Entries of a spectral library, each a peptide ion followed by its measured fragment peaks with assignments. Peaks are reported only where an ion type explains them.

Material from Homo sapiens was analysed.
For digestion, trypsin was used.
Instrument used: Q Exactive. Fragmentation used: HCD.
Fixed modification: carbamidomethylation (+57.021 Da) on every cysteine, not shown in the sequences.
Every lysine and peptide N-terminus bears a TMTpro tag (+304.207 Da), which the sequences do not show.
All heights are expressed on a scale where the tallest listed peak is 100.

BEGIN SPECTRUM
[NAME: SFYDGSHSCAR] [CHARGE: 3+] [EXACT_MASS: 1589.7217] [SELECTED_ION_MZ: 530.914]
peak_mz  RelativeIntensity  Annotation
110.071  100  immonium H
112.087  4  immonium R-NH3
120.081  39  immonium F
136.076  99  immonium Y
145.060  6  int GS
158.092  8  y1-NH3
175.119  25  y1
197.103  5  int SH-CO
225.098  14  int SH
229.129  6  y2-NH3
246.156  7  y2
248.070  6  int SC
279.097  6  int YD
282.119  4  int GSH
305.214  8  cleaved tag
306.637  11  y5-H2O++
315.642  20  y5++
350.153  3  y6-H2O++
364.251  6  a1
369.152  4  int GSHS
387.669  6  y7++
389.160  4  y3-NH3
392.246  50  b1
406.186  15  y3
475.208  4  y4-H2O
476.191  4  y4-NH3
493.218  79  y4
511.320  18  a2
521.304  10  b2-H2O
539.314  49  b2
613.250  5  y5-NH3
630.277  24  y5
674.383  4  a3
702.378  9  b3
717.307  10  y6
756.320  4  y7-H2O
757.307  3  y7-NH3
774.330  34  y7
817.404  13  b4
871.346  5  y8-H2O
872.335  3  y8-NH3
874.426  8  b5
889.357  22  y8
933.462  4  a6
943.448  4  b6-H2O
961.460  5  b6
1034.408  3  y9-H2O
1052.419  11  y9
1199.489  5  y10
END SPECTRUM
Reliability: 0.99